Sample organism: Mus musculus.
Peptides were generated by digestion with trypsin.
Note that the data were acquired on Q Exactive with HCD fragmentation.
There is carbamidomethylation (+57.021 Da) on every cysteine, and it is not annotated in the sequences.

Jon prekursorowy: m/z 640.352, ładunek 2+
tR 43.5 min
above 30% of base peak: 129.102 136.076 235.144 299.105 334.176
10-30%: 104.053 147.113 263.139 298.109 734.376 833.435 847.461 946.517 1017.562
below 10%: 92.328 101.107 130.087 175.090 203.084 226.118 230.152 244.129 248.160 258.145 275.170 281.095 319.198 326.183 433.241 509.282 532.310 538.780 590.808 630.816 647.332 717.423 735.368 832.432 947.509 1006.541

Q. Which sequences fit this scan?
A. VYAVLSDKEQK
Confidence: very high
Alternatives: none in contention

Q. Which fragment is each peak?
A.
* 101.107 = immonium K
* 129.102 = y1-H2O
* 130.087 = y1-NH3
* 136.076 = immonium Y
* 147.113 = y1
* 235.144 = a2
* 244.129 = int DK
* 258.145 = y2-NH3
* 263.139 = b2
* 275.170 = y2
* 334.176 = b3
* 433.241 = b4
* 509.282 = y9^2+
* 532.310 = y4
* 590.808 = y10^2+
* 647.332 = y5
* 734.376 = y6
* 847.461 = y7
* 946.517 = y8
* 1017.562 = y9

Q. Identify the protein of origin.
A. DnaJ homolog subfamily C member 9 (Dnajc9, Q91WN1), residues 65 to 75.